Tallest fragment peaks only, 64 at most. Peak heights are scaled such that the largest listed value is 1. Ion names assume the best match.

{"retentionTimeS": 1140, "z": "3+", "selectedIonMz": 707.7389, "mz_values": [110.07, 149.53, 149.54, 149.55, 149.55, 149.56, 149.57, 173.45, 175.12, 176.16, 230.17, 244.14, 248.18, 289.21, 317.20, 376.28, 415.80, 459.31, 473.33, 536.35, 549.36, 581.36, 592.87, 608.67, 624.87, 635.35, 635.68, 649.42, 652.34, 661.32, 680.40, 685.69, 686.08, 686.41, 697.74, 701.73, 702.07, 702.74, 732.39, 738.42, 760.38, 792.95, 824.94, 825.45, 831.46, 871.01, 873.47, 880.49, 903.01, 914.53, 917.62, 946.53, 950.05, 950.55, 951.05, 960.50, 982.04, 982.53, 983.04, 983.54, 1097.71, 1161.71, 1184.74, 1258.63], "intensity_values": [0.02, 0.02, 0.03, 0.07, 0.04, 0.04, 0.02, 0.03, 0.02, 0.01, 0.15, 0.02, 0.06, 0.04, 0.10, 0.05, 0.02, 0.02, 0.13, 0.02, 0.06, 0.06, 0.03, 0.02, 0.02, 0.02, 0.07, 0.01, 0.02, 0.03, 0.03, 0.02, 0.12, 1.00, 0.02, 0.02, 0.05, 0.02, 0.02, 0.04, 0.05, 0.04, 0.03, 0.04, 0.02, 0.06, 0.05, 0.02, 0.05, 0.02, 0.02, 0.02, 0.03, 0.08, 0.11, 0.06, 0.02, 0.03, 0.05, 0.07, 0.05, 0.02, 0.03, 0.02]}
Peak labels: 376.28: y1+, 473.33: y2+, 415.80: y3++, 917.62: y4+, 459.31: y4++, 1161.71: y6+, 581.36: y6++, 624.87: y7++, 903.01: y12++, 317.20: b1+, 661.32: b4+, 760.38: b5+, 873.47: b6+, 960.50: b7+, 824.94: b11++, 1097.71: y6-CH4SO+, 549.36: y6-CH4SO++, 1184.74: y7-CH4SO+, 592.87: y7-CH4SO++, 871.01: y12-CH4SO++, 289.21: a1+, 732.39: a5+, 686.41: precursor-CH4SO+++, 701.73: precursor-H2O+++, 230.17: cleaved tag, 702.07: precursor-H2O+++ 13C, 825.45: b11++ 13C
Best candidate: (tmt)-SPC(cam)SVLSPM(ox)SK(tmt)PK(tmt) (prob. 99%)
Mods: a TMT 6/10/11-plex tag on the N-terminus, carbamidomethylation on C3, oxidation on M9, a TMT 6/10/11-plex tag on K11 and a TMT 6/10/11-plex tag on K13; Molecular formula: C84[13C]12H164N19[15N]3O26S2; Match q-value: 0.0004; Protein match: Ciliary microtubule inner protein 2A (CIMIP2A, Q6J272); Residues: 51-63; Species: Homo sapiens; Residues whose order the peaks leave open: P2-S4, P8-M9

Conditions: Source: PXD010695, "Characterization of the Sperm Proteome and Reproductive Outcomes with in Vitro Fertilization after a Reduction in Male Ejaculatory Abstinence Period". Organism: Homo sapiens. The peptides come from proteins digested with trypsin. MS/MS on Orbitrap Fusion, fragmentation by HCD.